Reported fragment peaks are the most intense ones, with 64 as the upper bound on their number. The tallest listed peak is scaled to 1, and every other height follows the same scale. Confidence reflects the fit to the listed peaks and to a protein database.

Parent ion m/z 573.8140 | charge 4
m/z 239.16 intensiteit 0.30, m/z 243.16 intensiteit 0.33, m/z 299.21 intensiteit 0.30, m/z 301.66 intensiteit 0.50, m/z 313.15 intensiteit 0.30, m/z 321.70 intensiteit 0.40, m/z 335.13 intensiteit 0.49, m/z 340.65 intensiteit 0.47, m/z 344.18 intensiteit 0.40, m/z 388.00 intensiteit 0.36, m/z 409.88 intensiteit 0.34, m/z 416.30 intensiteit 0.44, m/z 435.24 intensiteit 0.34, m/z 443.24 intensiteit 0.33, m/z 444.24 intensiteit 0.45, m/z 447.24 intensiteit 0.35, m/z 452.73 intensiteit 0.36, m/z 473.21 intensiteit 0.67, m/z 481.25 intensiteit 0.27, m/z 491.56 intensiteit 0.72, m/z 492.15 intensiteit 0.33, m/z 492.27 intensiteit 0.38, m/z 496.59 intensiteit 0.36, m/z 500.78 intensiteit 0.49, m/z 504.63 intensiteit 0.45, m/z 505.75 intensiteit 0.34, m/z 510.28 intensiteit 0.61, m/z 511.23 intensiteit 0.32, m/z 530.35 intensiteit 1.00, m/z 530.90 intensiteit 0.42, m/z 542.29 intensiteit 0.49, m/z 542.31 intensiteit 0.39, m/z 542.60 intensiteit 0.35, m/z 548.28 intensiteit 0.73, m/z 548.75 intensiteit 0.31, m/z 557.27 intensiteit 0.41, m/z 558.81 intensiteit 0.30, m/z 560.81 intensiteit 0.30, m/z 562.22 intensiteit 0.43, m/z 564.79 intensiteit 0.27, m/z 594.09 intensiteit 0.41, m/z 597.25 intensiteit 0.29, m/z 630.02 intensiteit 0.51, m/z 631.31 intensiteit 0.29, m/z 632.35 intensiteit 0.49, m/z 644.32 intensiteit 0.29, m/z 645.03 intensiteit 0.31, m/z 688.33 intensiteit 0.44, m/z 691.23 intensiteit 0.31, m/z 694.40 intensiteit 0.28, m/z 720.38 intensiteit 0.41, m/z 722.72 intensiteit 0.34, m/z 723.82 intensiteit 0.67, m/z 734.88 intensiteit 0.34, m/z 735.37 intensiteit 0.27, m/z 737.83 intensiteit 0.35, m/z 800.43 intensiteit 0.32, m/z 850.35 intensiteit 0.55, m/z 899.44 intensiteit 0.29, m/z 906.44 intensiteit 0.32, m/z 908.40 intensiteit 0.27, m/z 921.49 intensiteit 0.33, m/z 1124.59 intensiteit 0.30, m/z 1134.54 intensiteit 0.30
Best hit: KHNNHMAKVLTPDLYNKLR
Confidence: 0.90
Other contenders: nothing close
Mods: none; Monoisotopic mass: 2291.2321 Da; Matched intensity: 13%; Bond coverage: 5 of 18; Organism: Mus musculus
Assignments: [(416.30, "y3"), (481.25, "b8 2+"), (500.78, "y8-H2O 2+"), (530.35, "y4"), (631.31, "b5"), (734.88, "b13-H2O 2+"), (735.37, "b13-NH3 2+"), (800.43, "b14 2+")]

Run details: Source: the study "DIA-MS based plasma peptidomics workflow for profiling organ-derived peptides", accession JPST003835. The sample was sourced from Mus musculus. These peptides were analyzed without prior protease digestion. Acquisition was done on timsTOF HT.